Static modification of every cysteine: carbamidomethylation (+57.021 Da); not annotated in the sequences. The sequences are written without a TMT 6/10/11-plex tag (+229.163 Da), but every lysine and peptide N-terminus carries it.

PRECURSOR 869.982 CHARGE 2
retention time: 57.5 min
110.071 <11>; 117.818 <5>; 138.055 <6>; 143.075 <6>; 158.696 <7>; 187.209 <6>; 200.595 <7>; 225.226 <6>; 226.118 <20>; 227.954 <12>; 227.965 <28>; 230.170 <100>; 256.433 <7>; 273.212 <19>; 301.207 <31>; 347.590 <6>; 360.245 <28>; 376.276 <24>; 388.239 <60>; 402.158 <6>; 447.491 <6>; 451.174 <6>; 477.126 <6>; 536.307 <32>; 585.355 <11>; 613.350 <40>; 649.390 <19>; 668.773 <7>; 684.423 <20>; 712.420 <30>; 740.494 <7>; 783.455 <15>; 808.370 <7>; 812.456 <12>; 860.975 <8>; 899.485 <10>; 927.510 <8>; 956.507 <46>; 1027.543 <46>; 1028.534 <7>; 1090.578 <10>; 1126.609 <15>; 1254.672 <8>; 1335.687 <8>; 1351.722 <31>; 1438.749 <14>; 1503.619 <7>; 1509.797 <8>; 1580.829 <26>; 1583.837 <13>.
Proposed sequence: ASPQVAGSYLCK
Estimated probability: 99%
Alternatives: none found
Modified residues: only the fixed ones; Molecular formula: C71[13C]8H129N17[15N]2O22S; Matched intensity: 75%; Organism: Drosophila melanogaster; Observed mass: 1737.949 Da; Residues the ladder does not order: none
Peaks accounted for:
226.118 int(PQ)
230.170 intact tag
273.212 a_1
301.207 b_1
360.245 a_2
376.276 y_1
388.239 b_2
536.307 y_2
585.355 a_4
613.350 b_4
649.390 y_3
684.423 a_5
712.420 b_5
783.455 b_6
812.456 y_4
860.975 precursor-H2O 2+
899.485 y_5
927.510 b_8
956.507 y_6
1027.543 y_7
1090.578 b_9
1126.609 y_8
1254.672 y_9
1351.722 y_10
1438.749 y_11

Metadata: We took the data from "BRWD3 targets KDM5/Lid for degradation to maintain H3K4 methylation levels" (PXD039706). The specimen is from Drosophila melanogaster. Proteolytic enzyme: trypsin. Fragmentation: HCD; instrument: Orbitrap Fusion.